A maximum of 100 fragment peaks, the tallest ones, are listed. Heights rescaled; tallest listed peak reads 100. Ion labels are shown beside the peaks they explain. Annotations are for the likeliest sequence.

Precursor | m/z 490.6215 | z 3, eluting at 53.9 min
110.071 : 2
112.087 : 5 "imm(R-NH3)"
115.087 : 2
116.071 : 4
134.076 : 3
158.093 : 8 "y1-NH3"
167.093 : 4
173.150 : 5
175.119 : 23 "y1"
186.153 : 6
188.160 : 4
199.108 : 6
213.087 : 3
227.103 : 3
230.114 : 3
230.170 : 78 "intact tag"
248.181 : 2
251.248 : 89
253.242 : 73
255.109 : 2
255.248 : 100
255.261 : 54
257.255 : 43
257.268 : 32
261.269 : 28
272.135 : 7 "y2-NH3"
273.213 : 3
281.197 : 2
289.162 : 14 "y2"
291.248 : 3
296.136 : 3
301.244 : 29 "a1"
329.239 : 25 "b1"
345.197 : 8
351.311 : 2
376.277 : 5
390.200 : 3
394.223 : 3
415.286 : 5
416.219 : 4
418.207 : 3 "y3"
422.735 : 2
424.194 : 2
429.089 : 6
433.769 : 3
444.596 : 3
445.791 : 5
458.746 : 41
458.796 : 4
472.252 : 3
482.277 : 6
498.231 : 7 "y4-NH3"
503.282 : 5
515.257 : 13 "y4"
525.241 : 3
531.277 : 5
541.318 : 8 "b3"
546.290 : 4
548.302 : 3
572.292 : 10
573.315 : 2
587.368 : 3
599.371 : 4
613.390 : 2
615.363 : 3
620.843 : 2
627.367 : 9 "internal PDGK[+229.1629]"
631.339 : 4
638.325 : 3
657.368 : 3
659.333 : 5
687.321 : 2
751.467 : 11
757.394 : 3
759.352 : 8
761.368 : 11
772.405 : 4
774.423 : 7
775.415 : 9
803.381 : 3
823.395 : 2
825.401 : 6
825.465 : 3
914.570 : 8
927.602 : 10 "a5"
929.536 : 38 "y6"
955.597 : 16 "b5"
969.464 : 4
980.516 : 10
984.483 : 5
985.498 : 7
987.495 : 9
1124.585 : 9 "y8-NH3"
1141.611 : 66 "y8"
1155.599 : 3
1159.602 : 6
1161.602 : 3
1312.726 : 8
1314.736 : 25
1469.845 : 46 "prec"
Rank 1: [+229.1629]-VPDGK[+229.1629]PENR [0.99]
Formula: C58[13C]8H110N16[15N]2O19; Calculated monoisotopic mass: 1468.8404 Da; Precursor error: +1.6 ppm; Explained intensity: 34%; Backbone bonds with an ion: 6 of 8; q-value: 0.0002; Source protein: inorganic diphosphatase (A0A3Q2E7E2); Neutral mass: 1468.843 Da; Order not fixed by the main ion series: P2-D3, G4-K5

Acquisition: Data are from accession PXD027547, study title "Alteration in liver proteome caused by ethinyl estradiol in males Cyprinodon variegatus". Material from Cyprinodon variegatus was analysed. Sample conditions: run type: fraction series; material: liver; sex: male; TMT mix: 5 ethinyl estradiol 100 ng/L pools and 5 solvent control (DMSO) pools; time: 7 days exposure. The digestion used trypsin. Source instrument: LTQ Orbitrap Elite.